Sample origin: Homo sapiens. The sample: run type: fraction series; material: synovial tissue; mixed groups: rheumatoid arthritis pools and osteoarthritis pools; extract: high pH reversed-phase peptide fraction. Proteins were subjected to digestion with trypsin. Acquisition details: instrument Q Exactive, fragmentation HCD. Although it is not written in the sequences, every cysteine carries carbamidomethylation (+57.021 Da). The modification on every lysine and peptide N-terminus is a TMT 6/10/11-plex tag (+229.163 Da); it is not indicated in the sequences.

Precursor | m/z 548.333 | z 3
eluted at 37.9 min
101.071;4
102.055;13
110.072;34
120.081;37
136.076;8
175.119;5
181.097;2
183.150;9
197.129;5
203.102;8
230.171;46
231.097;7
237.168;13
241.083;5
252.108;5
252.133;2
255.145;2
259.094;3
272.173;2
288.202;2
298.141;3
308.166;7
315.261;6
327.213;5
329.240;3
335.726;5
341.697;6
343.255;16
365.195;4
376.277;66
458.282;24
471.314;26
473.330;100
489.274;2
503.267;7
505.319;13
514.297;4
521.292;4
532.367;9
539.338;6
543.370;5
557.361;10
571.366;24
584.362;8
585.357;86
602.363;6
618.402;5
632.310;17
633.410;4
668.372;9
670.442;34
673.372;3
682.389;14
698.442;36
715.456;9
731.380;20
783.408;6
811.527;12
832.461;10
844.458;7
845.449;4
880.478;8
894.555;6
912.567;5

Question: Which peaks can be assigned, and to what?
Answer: imm. Q = 101.071, imm. E = 102.055, int TE-CO = 203.102, whole tag = 230.171, int TE = 231.097, y2++ = 237.168, int EE-H2O = 241.083, int EE = 259.094, a1 = 315.261, b1 = 343.255, y1 = 376.277, b2 = 471.314, y2 = 473.330, a3 = 557.361, y3-H2O = 584.362, b3 = 585.357, a4 = 670.442, b4 = 698.442, b5 = 811.527, y5 = 832.461, b6-H2O = 894.555, b6 = 912.567

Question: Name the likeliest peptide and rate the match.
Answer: IQNILTEEPK
Confidence: very high, 99%

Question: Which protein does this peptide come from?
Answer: Serum paraoxonase/arylesterase 1 (PON1, P27169), residues 307 to 316.

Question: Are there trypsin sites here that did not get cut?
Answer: Missed cleavages: none.

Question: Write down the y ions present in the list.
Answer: y1, y2 and y5.